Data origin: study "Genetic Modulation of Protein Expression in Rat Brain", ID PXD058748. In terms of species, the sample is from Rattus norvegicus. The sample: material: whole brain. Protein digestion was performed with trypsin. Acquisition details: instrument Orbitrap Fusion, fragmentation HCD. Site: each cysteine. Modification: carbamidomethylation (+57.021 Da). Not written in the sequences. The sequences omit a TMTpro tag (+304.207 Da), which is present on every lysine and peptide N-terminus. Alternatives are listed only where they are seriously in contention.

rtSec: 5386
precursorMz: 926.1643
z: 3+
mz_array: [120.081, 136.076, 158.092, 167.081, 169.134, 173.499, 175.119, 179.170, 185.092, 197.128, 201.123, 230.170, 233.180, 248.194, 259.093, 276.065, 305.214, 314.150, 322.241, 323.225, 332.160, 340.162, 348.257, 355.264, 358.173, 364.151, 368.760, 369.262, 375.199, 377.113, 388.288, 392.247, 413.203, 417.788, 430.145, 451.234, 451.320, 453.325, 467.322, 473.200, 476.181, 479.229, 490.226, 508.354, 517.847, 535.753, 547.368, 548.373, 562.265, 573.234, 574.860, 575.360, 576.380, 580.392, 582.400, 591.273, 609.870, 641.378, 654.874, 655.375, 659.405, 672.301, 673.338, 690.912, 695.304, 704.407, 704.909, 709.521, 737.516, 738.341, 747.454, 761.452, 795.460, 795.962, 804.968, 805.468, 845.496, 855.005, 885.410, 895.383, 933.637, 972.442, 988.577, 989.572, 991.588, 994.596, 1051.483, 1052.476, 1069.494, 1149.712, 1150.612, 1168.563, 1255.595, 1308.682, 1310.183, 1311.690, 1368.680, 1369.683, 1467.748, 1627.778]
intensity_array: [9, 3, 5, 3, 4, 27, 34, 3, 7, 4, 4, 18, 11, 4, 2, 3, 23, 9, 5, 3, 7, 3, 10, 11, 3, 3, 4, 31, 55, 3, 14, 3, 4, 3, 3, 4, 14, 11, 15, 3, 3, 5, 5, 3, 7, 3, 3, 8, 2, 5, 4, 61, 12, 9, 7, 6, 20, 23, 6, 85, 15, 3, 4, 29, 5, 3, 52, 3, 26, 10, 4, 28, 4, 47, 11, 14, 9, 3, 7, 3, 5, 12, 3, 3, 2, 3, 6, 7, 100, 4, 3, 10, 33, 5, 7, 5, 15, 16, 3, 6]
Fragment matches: y1 +R at 175.119; y3 +AE at 375.199; y4 +D at 490.226; y5 +T at 591.273; y6 +F at 738.341; y7 +F at 885.410; y8 +S at 972.442; y9 +P at 1069.494; y10 +V at 1168.563; y11 +S at 1255.595; y12 +I at 1368.680; y13 +V at 1467.748; y14 +C at 1627.778; b1 +K at 737.516; b1²⁺ at 369.262; b2²⁺ +P at 417.788; b3 +V at 933.637; b3²⁺ at 467.322; b4²⁺ +T at 517.847; b5 +D at 1149.712; b5²⁺ at 575.360; b6²⁺ +C at 655.375; b7²⁺ +V at 704.909; b8²⁺ +I at 761.452; b9²⁺ +S at 804.968; y1-NH3 at 158.092; y3-NH3 at 358.173; y4-NH3 at 473.200; y9-H2O at 1051.483; y9-NH3 at 1052.476; b9-H2O²⁺ at 795.962; b10-H2O²⁺ at 845.496; a1 at 709.521; internal-PS-H2O at 167.081; internal-PV-CO at 169.134; internal-PS at 185.092; internal-PV at 197.128; internal-VT at 201.123; internal-DC at 276.065; internal-PSF-H2O at 314.150; internal-PSF at 332.160; internal-FTD at 364.151; internal-TDC at 377.113; internal-PVTD at 413.203; internal-VTDC at 476.181; internal-PSFF at 479.229; internal-PVTDC at 573.234; internal-PVTDCV at 672.301; internal-PSFFTD at 695.304; imm. F at 120.081; whole tag at 305.214; b9²⁺ M+1 at 805.468; y12 M+1 at 1369.683
What it could be:
#1 KPVTDCVISVPSFFTDAER 0.99
Mods: only the fixed ones
Formula: C112[13C]14H200N26[15N]4O37S
Intensity explained: 71%
Backbone bonds with an ion: 17 of 18
Protein: Heat shock protein 105 kDa (Hsph1, Q66HA8)
Position in protein: 135-153
Protein's organism: Rattus norvegicus
Measured neutral mass: 2775.471 Da